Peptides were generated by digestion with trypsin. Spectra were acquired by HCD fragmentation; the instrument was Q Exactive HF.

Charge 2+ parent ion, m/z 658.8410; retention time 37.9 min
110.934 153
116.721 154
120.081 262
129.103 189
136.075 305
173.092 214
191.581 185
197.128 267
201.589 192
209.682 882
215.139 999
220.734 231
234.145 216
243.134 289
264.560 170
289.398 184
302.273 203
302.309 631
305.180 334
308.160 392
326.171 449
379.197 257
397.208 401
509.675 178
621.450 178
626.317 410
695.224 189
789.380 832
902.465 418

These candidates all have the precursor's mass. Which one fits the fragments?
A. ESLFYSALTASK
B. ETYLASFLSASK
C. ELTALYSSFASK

Answer: C
Match counts for b and y ions: 2 for A, 2 for B and 6 for C.

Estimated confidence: firm, 99%
Peaks accounted for: imm. F (120.081), y_1-H2O+ (129.103), imm. Y (136.075), int TA (173.092), a_2+ (215.139), y_2+ (234.145), b_2+ (243.134), y_3+ (305.180), b_3-H2O+ (326.171), b_4-H2O+ (397.208), y_6+ (626.317), y_7+ (789.380), y_8+ (902.465)